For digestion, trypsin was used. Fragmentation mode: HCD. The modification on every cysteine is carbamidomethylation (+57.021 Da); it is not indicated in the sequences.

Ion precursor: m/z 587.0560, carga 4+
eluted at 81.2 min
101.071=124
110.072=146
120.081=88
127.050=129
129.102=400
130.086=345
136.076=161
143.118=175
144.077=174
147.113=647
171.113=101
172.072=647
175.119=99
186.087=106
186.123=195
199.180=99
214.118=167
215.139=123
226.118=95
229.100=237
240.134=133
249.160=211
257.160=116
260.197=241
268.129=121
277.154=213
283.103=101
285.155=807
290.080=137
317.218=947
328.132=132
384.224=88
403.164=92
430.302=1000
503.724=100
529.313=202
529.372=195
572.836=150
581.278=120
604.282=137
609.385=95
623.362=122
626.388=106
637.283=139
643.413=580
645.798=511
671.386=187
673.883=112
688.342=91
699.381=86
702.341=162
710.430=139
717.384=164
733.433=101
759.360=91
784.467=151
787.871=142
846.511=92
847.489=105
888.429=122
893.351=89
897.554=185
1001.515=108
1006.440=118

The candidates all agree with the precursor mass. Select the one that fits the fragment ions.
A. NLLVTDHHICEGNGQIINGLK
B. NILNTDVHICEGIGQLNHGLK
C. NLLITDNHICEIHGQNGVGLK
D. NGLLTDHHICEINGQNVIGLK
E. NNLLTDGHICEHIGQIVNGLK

D fits best. Matches (b and y ions) = 3 for A, 3 for B, 3 for C, 15 for D and 6 for E.

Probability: 99%
Ions assigned: 101.071 imm(Q), 110.072 imm(H), 129.102 y1-H2O, 130.086 y1-NH3, 143.118 internal-GL-CO, 144.077 a2, 147.113 y1, 171.113 internal-GL, 172.072 b2, 186.087 internal-GQ, 186.123 internal-NV-CO, 214.118 internal-NV, 215.139 internal-LT, 257.160 a3, 260.197 y2, 268.129 b3-NH3, 285.155 b3, 290.080 internal-CE, 317.218 y3, 384.224 internal-NVIG, 403.164 internal-ICE, 430.302 y4, 529.372 y5, 581.278 b10++, 626.388 y6-NH3, 637.283 b11-NH3++, 643.413 y6, 645.798 b11++, 702.341 b12++, 759.360 b13++, 787.871 b14++, 888.429 b8, 1001.515 b9